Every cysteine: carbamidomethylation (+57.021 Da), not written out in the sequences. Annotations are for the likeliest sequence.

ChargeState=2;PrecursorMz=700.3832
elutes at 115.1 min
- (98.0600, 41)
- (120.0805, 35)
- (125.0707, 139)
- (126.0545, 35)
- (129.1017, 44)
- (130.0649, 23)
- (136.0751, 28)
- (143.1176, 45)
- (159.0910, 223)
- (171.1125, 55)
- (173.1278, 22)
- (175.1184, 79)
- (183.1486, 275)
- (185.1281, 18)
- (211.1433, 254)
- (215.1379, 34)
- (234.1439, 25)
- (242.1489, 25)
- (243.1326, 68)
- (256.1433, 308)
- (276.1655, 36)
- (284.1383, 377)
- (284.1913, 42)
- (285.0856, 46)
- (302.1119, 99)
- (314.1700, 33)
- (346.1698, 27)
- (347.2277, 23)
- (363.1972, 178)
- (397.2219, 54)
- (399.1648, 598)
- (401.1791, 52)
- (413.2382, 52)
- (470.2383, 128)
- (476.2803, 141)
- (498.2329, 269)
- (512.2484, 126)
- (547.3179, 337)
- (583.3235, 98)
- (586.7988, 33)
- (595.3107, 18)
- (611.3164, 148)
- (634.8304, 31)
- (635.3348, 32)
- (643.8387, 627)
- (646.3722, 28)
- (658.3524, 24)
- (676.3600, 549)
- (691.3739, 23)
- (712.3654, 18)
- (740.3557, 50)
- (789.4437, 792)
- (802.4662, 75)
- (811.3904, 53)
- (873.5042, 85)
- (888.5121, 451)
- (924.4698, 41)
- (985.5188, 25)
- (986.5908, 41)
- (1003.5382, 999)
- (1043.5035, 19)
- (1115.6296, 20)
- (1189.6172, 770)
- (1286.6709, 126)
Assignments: 159.0910 immonium W, 175.1184 y1, 183.1486 a2, 185.1281 int AI, 211.1433 b2, 215.1379 int LE-CO, 243.1326 int LE, 256.1433 int PW-CO, 276.1655 y2, 284.1383 int PW, 302.1119 int WD, 314.1700 int LEA, 346.1698 y3-NH3, 363.1972 y3, 397.2219 b3, 399.1648 int PWD, 401.1791 int WDV, 476.2803 y4, 498.2329 int PWDV, 512.2484 b4, 547.3179 y5, 583.3235 a5, 586.7988 y10-NH3 2+, 595.3107 y10 2+, 611.3164 b5, 634.8304 y11-H2O 2+, 635.3348 y11-H2O 2+ isotope, 643.8387 y11 2+, 658.3524 y6-H2O, 676.3600 y6, 691.3739 precursor-H2O 2+, 740.3557 int PWDVLE, 789.4437 y7, 888.5121 y8, 985.5188 y9-H2O, 1003.5382 y9, 1189.6172 y10, 1286.6709 y11
Possible sequences:
1) IPWDVLEAISTR, near certain
Backbone bonds with an ion: 11 of 11 | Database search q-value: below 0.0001 | Observed mass: 1398.752 Da | Residues the ladder does not order: none
Probable co-eluting peptide: AVLELAGVADILSK [z=2] - 171.1125 b2, 234.1439 y2, 347.2277 y3, 413.2382 b4, 646.3722 y6, 802.4662 y8, 873.5042 y9, 986.5908 y10, 1115.6296 y11

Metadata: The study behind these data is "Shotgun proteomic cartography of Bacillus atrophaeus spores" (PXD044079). The material is from Bacillus atrophaeus ATCC 9372. Conditions of this sample: strain: ATCC 9372; material: spores; extract: SDS-PAGE single band, trypsin digest. Proteolysis: trypsin. The instrument in this experiment was Q Exactive HF.